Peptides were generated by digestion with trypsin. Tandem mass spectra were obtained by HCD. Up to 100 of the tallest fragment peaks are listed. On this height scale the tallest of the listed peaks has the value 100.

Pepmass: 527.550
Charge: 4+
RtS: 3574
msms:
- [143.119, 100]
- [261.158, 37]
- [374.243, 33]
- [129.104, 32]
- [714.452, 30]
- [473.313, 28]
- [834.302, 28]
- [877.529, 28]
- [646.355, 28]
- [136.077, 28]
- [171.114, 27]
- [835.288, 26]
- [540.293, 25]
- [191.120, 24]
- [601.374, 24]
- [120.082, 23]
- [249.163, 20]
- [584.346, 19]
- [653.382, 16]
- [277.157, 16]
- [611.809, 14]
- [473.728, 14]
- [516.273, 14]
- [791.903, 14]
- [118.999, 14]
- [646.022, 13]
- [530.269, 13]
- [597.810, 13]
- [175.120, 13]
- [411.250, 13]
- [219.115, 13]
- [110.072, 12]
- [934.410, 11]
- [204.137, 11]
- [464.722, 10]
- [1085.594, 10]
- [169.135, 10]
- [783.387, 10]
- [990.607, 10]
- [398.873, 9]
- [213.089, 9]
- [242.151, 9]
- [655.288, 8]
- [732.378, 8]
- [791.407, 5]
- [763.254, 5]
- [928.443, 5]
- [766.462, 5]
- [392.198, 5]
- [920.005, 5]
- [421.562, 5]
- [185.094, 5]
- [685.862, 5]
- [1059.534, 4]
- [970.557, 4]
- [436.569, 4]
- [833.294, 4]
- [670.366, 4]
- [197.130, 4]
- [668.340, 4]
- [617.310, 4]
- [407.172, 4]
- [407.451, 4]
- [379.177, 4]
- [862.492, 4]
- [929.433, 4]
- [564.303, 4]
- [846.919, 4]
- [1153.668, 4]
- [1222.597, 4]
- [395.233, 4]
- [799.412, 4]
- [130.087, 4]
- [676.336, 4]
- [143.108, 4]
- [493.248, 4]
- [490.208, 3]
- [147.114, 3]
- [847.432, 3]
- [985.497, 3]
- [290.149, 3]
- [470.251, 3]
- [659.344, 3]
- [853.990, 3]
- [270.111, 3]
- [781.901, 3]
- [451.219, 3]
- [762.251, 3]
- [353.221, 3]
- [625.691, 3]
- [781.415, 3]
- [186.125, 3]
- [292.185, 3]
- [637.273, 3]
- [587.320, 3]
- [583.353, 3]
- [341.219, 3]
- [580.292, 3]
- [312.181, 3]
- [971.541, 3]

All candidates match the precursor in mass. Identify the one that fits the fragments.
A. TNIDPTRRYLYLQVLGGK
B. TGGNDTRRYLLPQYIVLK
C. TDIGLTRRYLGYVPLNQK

The peptide is TNIDPTRRYLYLQVLGGK (A). Matches among the b and y ions: 10 for A, 1 for B and 1 for C.

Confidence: 99%
Fragment assignments:
ion	m/z
y1-H2O+	129.104
y1-NH3+	130.087
imm. Y	136.077
y1+	147.114
y2-H2O+	186.125
y2+	204.137
y3+	261.158
LQV internal	341.219
y4+	374.243
y5+	473.313
y6-NH3+	584.346
y6+	601.374
y7+	714.452
y8+	877.529
y9+	990.607
y10+	1153.668